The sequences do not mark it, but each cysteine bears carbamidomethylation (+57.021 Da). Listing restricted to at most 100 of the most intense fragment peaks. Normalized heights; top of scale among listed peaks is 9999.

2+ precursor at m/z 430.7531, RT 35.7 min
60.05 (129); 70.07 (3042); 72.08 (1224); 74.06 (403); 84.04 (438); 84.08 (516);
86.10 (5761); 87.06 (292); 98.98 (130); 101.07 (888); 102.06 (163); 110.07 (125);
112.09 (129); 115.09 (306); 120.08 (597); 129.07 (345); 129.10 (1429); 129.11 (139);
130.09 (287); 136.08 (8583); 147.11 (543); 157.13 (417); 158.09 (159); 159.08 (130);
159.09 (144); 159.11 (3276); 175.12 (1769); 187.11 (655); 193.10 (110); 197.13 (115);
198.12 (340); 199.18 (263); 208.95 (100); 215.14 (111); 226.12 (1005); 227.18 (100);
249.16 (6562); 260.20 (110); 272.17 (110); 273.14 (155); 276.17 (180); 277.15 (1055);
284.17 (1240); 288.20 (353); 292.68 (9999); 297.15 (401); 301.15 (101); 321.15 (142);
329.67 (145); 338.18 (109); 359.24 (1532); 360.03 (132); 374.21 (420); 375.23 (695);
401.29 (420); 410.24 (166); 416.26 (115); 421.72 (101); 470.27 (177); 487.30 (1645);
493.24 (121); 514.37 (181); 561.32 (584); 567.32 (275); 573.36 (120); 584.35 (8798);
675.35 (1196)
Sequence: LYPQALR
Match confidence: 0.99
Modified residues: none; Formula: C40H65N11O10; Theoretical neutral mass: 859.4916 Da; Precursor error: +0.1 ppm; Matched intensity: 77%; Bond coverage: 5 of 6; Protein: Uncharacterized protein (A0A7M7Q0J5); Protein positions: 25-31; Observed mass: 859.492 Da; Residues the ladder does not order: L1-Y2
Annotated peaks: 70.07 is imm(P), 84.04 is imm(Q-NH3), 86.10 is imm(L/I), 101.07 is imm(Q), 112.09 is imm(R-NH3), 129.11 is imm(R), 136.08 is imm(Y), 158.09 is y1-NH3, 175.12 is y1, 198.12 is int PQ-CO, 226.12 is int PQ, 249.16 is a2, 277.15 is b2, 284.17 is y5-NH3^2, 288.20 is y2, 292.68 is y5^2, 297.15 is int PQA, 359.24 is y3, 374.21 is b3, 410.24 is int PQAL, 470.27 is y4-NH3, 487.30 is y4, 567.32 is y5-NH3, 584.35 is y5

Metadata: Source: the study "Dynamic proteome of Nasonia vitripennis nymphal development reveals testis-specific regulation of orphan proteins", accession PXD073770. Sample origin: Nasonia vitripennis. Protein digestion was performed with trypsin. Measured on Q Exactive HF.